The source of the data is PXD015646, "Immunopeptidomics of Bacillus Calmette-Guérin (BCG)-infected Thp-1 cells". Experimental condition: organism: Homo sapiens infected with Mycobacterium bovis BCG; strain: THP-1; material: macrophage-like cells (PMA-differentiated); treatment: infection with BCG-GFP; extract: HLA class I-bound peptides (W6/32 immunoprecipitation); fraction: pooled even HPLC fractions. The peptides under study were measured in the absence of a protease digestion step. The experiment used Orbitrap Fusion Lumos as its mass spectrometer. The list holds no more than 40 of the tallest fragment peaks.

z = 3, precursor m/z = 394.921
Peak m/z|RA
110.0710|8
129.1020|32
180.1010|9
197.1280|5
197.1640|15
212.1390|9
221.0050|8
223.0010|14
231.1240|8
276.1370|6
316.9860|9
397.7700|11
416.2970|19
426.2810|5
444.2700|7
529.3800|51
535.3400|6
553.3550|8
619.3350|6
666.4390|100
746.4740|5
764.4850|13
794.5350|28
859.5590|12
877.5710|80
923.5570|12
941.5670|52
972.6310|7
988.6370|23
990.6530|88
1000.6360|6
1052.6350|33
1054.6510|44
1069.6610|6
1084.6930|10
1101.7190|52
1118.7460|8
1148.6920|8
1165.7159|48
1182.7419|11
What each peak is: {"416.30": "y3 +RKL", "529.38": "y4 +L", "666.44": "y5 +H", "794.54": "y6 +K", "397.77": "y6++", "941.57": "y7 +M[+15.9949]", "1054.65": "y8 +I", "923.56": "b7", "877.57": "y7-CH4SO", "990.65": "y8-CH4SO", "859.56": "b7-CH4SO", "1182.74": "prec", "535.34": "int(KHLR)", "110.07": "Imm-H"}
Suggested sequence: KIM[+15.9949]KHLRKL
Confidence in the match: 0.99
Alternatives: none close
Modified residues: oxidation on M3
Formula: C53H99N17O11S
Share of listed intensity explained: 59%
Backbone bonds with an ion: 7 of 8
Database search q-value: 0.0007
Protein: Rap guanine nucleotide exchange factor 1 (RAPGEF1, Q13905)
Residues: 915-923
Order not shown by the fragments: K8-L9